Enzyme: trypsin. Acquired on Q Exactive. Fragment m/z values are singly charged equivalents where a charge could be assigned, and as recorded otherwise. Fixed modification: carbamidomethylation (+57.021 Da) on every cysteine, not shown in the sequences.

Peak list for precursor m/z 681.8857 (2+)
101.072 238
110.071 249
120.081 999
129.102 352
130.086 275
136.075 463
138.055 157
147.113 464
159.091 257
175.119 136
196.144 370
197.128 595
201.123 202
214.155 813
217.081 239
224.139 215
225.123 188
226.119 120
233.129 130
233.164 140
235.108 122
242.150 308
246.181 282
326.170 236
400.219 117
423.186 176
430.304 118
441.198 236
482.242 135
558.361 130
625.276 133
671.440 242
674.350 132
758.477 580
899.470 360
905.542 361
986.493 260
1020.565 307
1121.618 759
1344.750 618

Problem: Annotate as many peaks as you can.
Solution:
101.072: a1
120.081: Imm-F
129.102: y1-18
130.086: y1-17
147.113: y1
201.123: SL internal
214.155: a2
217.081: TD internal
224.139: b2-18
225.123: b2-17
235.108: FS internal
242.150: b2
246.181: y2
326.170: b3-17
400.219: SLQA internal
430.304: y4
441.198: b4-17
558.361: y5
671.440: y6
758.477: y7
905.542: y8
986.493: b9-18
1020.565: y9
1121.618: y10

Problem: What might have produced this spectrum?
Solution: QLTDFSLQALVK - confident, 99%

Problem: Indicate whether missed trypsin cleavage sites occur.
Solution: No missed cleavages.